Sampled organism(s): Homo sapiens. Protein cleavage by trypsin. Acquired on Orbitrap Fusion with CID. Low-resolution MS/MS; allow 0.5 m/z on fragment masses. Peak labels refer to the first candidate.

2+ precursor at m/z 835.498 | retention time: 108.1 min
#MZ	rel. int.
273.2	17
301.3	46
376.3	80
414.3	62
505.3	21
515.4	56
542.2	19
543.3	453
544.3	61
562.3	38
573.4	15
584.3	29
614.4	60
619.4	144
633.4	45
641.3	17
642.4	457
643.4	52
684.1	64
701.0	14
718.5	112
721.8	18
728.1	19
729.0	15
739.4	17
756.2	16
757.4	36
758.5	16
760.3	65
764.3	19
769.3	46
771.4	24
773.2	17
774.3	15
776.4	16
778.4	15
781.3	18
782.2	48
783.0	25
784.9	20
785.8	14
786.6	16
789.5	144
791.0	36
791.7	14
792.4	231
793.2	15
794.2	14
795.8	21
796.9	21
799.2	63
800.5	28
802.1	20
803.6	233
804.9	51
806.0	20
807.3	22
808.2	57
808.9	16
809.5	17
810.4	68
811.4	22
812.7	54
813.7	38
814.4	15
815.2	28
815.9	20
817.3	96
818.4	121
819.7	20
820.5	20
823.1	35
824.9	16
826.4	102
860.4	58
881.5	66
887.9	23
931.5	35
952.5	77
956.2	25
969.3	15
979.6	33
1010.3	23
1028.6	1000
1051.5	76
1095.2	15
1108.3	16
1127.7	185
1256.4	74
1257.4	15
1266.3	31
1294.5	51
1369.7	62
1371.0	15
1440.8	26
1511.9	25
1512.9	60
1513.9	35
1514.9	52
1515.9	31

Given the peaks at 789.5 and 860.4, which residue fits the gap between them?
With a residue mass of 71.0, alanine (A) matches the gap of 70.9.

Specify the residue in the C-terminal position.
Lysine, written K.

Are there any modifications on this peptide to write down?
The answer is yes: a TMT 6/10/11-plex tag on the N-terminus and a TMT 6/10/11-plex tag on K13.

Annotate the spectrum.
- 376.3: y1 +K(tmt)
- 505.3: y2 +E
- 562.3: y3 +G
- 619.4: y4 +G
- 718.5: y5 +V
- 789.5: y6 +A
- 860.4: y7 +A
- 931.5: y8 +A
- 1028.6: y9 +P
- 1127.7: y10 +V
- 1369.7: y12 +LE
- 301.3: b1 +(tmt)-A
- 414.3: b2 +L
- 543.3: b3 +E
- 642.4: b4 +V
- 810.4: b6 +PA
- 881.5: b7 +A
- 952.5: b8 +A
- 1051.5: b9 +V
- 771.4: y6-18
- 792.4: b6-18
- 515.4: a3
- 614.4: a4
- 826.4: prec-18(2+)
- 643.4: b4 M+1
- 793.2: b6-18 M+1
- 811.4: b6 M+1

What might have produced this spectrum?
(tmt)-ALEVPAAAVGGEK(tmt)
Posterior probability: 0.99

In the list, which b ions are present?
b1, b2, b3, b4, b6, b7, b8 and b9.

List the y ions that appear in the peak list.
y1, y2, y3, y4, y5, y6, y7, y8, y9, y10 and y12.